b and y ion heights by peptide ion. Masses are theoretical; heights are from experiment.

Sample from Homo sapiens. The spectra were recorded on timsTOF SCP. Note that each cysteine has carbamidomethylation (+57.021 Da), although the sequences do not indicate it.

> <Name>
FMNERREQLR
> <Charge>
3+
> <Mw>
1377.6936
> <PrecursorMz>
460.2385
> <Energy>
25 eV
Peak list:
- 279.116 (45.61) <b2>
- 351.206 (43.99) <y5^2>
- 393.159 (32.01) <b3>
- 416.262 (54.39) <y3>
- 417.706 (100.00) <b6^2>
- 429.257 (67.19) <y6^2>
- 482.227 (52.00) <b7^2>
- 522.202 (36.79) <b4>
- 545.304 (28.81) <y4>
- 546.256 (69.58) <b8^2>
- 550.800 (68.02) <y8^2>
- 602.798 (45.61) <b9^2>
- 616.320 (68.02) <y9^2>

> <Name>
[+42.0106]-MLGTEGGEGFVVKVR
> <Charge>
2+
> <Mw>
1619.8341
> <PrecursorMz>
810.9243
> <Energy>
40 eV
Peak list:
- 274.187 (34.20) <y2>
- 287.142 (78.76) <b2>
- 344.164 (100.00) <b3>
- 402.282 (92.24) <y3>
- 445.212 (18.65) <b4>
- 501.351 (53.37) <y4>
- 574.254 (43.53) <b5>
- 600.419 (44.56) <y5>
- 631.276 (26.95) <b6>
- 688.297 (30.05) <b7>
- 747.488 (21.77) <y6>
- 804.509 (63.23) <y7>
- 817.340 (15.03) <b8>
- 874.361 (12.43) <b9>
- 933.552 (4.66) <y8>
- 990.573 (31.62) <y9>
- 1021.430 (14.50) <b10>
- 1047.595 (79.79) <y10>
- 1176.637 (12.43) <y11>
- 1277.685 (27.47) <y12>
- 1334.706 (15.03) <y13>
- 1447.790 (5.70) <y14>

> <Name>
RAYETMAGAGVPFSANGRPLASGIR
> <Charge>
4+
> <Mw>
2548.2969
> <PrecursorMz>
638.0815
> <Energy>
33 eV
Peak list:
- 288.203 (31.67) <y2>
- 308.692 (64.84) <y6^2>
- 345.224 (27.12) <y3>
- 376.673 (19.59) <b6^2>
- 391.209 (20.10) <b3>
- 412.192 (48.24) <b7^2>
- 432.257 (40.21) <y4>
- 440.703 (59.81) <b8^2>
- 476.221 (33.67) <b9^2>
- 503.294 (20.10) <y5>
- 520.251 (53.27) <b4>
- 556.320 (31.67) <y11^2>
- 599.836 (38.70) <y12^2>
- 602.793 (23.12) <b12^2>
- 621.299 (100.00) <b5>
- 673.370 (47.24) <y13^2>
- 713.430 (40.70) <y7>
- 721.897 (93.99) <y14^2>
- 752.340 (19.09) <b6>
- 799.942 (24.62) <y16^2>
- 823.377 (36.69) <b7>
- 863.971 (29.15) <y18^2>
- 880.398 (27.12) <b8>
- 899.490 (12.06) <y19^2>
- 951.435 (25.12) <b9>
- 1008.457 (5.53) <b10>

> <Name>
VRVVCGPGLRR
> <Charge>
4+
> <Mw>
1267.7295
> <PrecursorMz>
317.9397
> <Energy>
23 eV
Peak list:
- 256.177 (73.73) <b2>
- 299.693 (81.84) <y5^2>
- 328.204 (77.78) <y6^2>
- 355.245 (100.00) <b3>
- 408.219 (73.73) <y7^2>
- 454.314 (44.43) <b4>
- 501.326 (31.32) <y4>
- 598.378 (27.27) <y5>